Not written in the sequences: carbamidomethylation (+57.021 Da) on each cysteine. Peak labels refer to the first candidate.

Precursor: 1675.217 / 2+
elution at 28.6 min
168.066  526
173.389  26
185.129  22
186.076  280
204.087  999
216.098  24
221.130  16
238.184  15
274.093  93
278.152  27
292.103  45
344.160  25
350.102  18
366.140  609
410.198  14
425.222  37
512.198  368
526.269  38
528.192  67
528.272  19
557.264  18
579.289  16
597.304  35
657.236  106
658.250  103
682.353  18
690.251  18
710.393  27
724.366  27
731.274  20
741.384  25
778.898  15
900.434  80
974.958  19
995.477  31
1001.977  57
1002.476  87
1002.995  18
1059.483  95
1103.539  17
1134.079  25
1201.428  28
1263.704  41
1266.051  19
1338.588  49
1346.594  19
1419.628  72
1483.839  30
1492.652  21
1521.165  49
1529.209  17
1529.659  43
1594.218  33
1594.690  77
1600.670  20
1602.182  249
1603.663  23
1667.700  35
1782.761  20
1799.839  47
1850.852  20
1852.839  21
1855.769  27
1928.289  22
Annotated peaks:
168.066  oxonium HexNAc-2H2O
185.129  b2
186.076  oxonium HexNAc-H2O
204.087  oxonium HexNAc
216.098  SQ internal
278.152  y2
350.102  SM[+15.9949]D internal
366.140  oxonium HexHexNAc
425.222  y3
512.198  oxonium HexHexNAcFuc
526.269  y4
528.192  oxonium Hex2HexNAc
528.272  b5
579.289  y5-H2O
597.304  y5
710.393  y6
724.366  b7-NH3
741.384  b7
900.434  Y0^2
1001.977  Y1^2
1002.476  Y1^2 13C
1059.483  y9
1346.594  Y5^2
1799.839  Y0
Ranked matches: {"ALSQQNVSM[+15.9949]DLATFMK carrying about 1550 Da of N-glycan of unsettled composition": "fairly confident"}

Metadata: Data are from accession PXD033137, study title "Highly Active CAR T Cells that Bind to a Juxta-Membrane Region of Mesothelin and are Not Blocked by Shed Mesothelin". Sample species: Homo sapiens. Conditions of this sample: extract: anti-MSLN affinity-purified shed MSLN, trypsin digest; fraction: fraction 5. Proteins were digested with trypsin. Note that the instrument was Orbitrap Fusion.